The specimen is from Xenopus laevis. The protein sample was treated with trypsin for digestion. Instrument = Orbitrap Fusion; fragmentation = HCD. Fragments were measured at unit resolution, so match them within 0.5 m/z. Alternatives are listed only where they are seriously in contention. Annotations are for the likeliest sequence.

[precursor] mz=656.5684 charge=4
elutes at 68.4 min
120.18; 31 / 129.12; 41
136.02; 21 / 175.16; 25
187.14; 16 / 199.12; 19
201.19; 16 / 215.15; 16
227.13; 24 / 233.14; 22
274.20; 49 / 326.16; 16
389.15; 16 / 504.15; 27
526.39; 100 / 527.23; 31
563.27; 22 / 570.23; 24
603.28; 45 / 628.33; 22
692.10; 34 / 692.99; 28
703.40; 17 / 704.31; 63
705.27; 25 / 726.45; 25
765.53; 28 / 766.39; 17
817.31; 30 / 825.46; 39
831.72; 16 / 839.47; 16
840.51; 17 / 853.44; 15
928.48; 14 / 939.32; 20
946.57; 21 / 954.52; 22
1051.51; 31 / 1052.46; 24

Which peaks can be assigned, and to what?
120.18 = immonium F, 175.16 = y1, 274.20 = y2, 389.15 = y3, 504.15 = y4, 570.23 = b10++, 603.28 = y5, 692.10 = b12++, 704.31 = y6, 705.27 = y6 isotope, 817.31 = y7, 839.47 = b14++, 928.48 = y8-H2O, 939.32 = b8, 946.57 = y8, 1051.51 = b18-H2O++

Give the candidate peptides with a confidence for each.
KTVHESQELSEDFFEITVDDVR
Match confidence: 99%
Other possibilities: none

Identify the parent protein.
LOC495145 protein (aspscr1.S, Q5XGT6), residues 336 to 357 (not unique: other genes encoding it, 1).